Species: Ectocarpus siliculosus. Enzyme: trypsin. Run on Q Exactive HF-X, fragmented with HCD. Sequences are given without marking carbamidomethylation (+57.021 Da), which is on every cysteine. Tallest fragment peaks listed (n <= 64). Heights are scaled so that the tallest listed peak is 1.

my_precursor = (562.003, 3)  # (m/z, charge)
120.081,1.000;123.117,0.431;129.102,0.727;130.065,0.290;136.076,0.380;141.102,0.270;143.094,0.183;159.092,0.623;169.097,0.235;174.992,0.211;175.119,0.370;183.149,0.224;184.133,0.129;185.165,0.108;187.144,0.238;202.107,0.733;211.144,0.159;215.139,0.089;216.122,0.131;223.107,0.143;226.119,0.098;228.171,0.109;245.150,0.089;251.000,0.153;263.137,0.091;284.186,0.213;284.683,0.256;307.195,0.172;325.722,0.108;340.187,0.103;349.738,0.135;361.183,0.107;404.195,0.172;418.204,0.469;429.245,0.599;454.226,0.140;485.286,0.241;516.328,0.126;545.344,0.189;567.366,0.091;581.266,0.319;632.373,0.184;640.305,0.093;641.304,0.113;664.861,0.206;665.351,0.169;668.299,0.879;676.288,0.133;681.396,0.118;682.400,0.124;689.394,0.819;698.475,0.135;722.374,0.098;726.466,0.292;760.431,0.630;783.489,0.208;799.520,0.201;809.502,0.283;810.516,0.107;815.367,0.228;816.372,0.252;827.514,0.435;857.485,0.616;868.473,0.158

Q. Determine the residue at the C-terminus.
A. R, arginine.

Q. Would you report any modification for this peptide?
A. No.

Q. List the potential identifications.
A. LVRFPLTPAGSGSLIR
Match probability: 0.99
Also possible: nothing close

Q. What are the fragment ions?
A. [(175.119, "y1"), (545.344, "y5"), (632.373, "y6"), (689.394, "y7"), (760.431, "y8"), (857.485, "y9"), (429.245, "y9++"), (516.328, "b4"), (307.195, "b5++"), (726.466, "b6"), (827.514, "b7"), (809.502, "b7-H2O"), (185.165, "a2"), (698.475, "a6"), (799.520, "a7"), (226.119, "internal PAG"), (120.081, "imm. F")]
Looks chimeric with: KVPLENWFSYGGER (3+, m/z 561.28): b2 228.171, y3 361.183, y4 418.204, y5 581.266, y6 668.299, b6 681.396, y7 815.367